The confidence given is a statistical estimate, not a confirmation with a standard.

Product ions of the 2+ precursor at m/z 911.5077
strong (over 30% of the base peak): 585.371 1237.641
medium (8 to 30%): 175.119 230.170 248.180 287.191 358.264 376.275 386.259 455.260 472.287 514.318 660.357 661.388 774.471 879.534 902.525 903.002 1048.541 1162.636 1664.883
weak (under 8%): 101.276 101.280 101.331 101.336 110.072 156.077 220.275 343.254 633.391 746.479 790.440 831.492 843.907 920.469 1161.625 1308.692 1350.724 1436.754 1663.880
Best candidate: (tmt)-GVQFIGAGYDIPSIR 99%
Mods: a TMT 6/10/11-plex tag on the N-terminus; Molecular formula: C81[13C]4H133N20[15N]O23; Theoretical neutral mass: 1820.9988 Da; Mass error: +1.1 ppm; Matched intensity: 77%; Bonds covered: 10 of 14; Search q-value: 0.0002; Measured neutral mass: 1821.001 Da
Marked peaks: 175.119 y1 | 472.287 y4 | 585.371 y5 | 1048.541 y10 | 1161.625 y11 | 1308.692 y12 | 1436.754 y13 | 287.191 b1 | 386.259 b2 | 514.318 b3 | 661.388 b4 | 774.471 b5 | 831.492 b6 | 902.525 b7 | 1237.641 b10 | 1350.724 b11 | 455.260 y4-NH3 | 358.264 a2 | 633.391 a4 | 746.479 a5 | 230.170 tag ion | 1162.636 y11 isotope

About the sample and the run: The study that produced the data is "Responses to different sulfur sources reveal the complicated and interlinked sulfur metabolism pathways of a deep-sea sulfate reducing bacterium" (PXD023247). The biological source of the sample is Oceanidesulfovibrio marinus. Sample conditions: run type: fraction series; strain: CS1; material: cells. Enzyme: trypsin. MS/MS on Q Exactive Plus, fragmentation by HCD.